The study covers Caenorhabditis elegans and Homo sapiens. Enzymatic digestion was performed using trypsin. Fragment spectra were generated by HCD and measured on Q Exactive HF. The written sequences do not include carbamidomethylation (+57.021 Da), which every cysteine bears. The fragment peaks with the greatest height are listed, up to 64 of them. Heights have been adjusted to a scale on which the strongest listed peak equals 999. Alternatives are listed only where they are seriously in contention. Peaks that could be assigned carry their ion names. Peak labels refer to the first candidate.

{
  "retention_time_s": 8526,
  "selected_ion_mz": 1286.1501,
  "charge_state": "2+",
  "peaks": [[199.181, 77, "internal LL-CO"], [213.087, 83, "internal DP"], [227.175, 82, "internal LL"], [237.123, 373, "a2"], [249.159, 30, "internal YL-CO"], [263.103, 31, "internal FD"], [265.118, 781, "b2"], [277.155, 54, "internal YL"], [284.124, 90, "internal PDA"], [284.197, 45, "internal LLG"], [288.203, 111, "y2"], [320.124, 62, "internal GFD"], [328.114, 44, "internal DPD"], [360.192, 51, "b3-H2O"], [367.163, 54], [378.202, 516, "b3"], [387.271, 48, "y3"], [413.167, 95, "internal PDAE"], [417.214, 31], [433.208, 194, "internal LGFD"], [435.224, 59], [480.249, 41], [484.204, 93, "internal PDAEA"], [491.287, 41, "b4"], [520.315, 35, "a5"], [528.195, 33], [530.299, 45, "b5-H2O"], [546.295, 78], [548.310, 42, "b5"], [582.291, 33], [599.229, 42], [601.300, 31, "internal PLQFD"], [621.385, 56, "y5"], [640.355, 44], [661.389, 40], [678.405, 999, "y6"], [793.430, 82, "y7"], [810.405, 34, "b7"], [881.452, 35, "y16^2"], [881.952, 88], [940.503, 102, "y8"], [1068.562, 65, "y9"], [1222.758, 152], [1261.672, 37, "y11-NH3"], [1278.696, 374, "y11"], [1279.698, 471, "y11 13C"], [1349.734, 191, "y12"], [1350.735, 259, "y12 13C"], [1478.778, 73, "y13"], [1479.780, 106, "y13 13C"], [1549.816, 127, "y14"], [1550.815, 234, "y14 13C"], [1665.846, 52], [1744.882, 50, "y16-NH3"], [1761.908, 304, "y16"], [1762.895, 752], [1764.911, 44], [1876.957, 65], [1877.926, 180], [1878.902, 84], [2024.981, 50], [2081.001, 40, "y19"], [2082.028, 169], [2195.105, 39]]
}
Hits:
#1 TYLLGFDPDAEAPLQFDGPHVIR: 99%
Cleavages seen: 16 of 22 | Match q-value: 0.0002 | Protein: Nucleosome assembly protein 1-like 1 (nap-1, Q19007) | Protein's organism: Caenorhabditis elegans | Residues whose order the peaks leave open: T1-Y2, F6-D7, P8-D9, P13-L14, P19-H20, I22-R23